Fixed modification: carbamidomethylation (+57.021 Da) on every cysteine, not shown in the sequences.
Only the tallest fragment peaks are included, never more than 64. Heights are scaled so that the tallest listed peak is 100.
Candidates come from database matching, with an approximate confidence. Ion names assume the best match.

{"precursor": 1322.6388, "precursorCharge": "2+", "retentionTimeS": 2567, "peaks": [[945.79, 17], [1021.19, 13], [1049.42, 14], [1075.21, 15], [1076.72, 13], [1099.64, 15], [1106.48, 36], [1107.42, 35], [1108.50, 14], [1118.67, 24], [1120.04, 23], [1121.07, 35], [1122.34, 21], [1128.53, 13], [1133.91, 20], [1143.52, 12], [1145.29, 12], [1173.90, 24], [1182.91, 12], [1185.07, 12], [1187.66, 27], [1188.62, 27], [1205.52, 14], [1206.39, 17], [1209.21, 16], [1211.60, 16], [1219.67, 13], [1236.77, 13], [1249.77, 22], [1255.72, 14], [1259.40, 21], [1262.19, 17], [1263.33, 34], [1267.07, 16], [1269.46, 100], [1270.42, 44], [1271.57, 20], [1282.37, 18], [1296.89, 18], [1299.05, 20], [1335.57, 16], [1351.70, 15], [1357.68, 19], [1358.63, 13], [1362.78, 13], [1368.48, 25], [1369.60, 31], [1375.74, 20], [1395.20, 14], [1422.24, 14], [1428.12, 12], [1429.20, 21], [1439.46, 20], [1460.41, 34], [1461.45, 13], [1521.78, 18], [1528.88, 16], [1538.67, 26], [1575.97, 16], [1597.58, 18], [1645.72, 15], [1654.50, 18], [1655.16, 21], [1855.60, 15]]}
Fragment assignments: {"y10": 1049.42, "y11": 1106.48, "b10": 1118.67, "b11": 1205.52, "y12": 1269.46, "y12 isotope": 1270.42, "b13-H2O": 1357.68, "y13": 1368.48, "b13": 1375.74, "y14": 1439.46, "b14": 1538.67, "y16": 1597.58}
Proposed peptides: {"LAYEISLQEASAVYGGNSPASM[Oxidation]LTR": "low, 60%", "LAYEISLQEASAVYGGNSP[Oxidation]ASMLTR": "very low, 10%"}

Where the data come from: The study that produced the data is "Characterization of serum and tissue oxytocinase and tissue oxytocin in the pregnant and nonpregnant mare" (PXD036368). Sample origin: Equus caballus. The digest was prepared with trypsin. Note that the instrument was Orbitrap Fusion. Fragment m/z values are accurate only to about 0.5.